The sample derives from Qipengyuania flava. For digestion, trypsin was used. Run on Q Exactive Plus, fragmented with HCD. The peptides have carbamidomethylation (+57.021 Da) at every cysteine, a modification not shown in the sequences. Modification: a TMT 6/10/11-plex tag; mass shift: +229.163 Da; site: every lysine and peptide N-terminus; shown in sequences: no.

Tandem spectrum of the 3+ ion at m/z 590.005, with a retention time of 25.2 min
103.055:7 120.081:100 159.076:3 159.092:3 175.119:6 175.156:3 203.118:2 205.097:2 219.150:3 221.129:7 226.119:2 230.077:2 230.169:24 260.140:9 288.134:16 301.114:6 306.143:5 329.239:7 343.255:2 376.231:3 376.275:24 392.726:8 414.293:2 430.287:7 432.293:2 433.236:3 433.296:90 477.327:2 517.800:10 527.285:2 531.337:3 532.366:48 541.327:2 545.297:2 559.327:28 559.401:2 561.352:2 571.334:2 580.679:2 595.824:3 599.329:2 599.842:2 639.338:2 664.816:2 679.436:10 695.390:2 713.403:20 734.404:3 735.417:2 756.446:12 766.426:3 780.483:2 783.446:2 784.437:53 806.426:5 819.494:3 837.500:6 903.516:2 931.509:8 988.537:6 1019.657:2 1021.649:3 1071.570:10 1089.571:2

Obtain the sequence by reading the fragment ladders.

At charge 3+, a precursor m/z of 590.005 gives a neutral mass of 1766.993 Da.

Reading from the C-terminal end, the y series starts at water plus a proton (19.018):
y1 376.275: +357.257 = K(+229.16)
y2 433.296: +57.021 = G
y3 532.366: +99.070 = V
y4 679.436: +147.070 = F
y5 780.483: +101.047 = T
y6 837.500: +57.017 = G
MH+ exceeds the last y ion by 930.50, corresponding to a gap of unknown composition

b series, N-terminal end first, starting from the mass of a proton (1.007):
b1 329.239: +328.232 = V with the terminal +229.16
b2 430.287: +101.048 = T
b3 559.327: +129.040 = E
b5 713.403: +154.076 = a mass that would fit G + P
b6 784.437: +71.034 = A
b7 931.509: +147.072 = F
b8 988.537: +57.028 = G
b9 1089.571: +101.034 = T

What the steps support is VTE[154.076 Da]AFGTFVGK; they leave the rest open.

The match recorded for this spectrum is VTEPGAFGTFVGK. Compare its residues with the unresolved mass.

154.076 Da is PG, whose residues add up to 154.074.
Its calculated mass is 1766.997 Da, and the precursor gives 1766.993.

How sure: 99%
Peak identities:
imm(F): 120.081
internal GT: 159.076
internal FG: 205.097
internal PGA: 226.119
whole tag: 230.169
internal FGT-H2O: 288.134
internal FGT: 306.143
b1: 329.239
y1: 376.275
b2: 430.287
y2: 433.296
a3: 531.337
y3: 532.366
b3-H2O: 541.327
b3: 559.327
y4: 679.436
b5-H2O: 695.390
b5: 713.403
a6: 756.446
b6-H2O: 766.426
y5: 780.483
b6: 784.437
y6-H2O: 819.494
y6: 837.500
a7: 903.516
b7: 931.509
b8: 988.537
b9-H2O: 1071.570
b9: 1089.571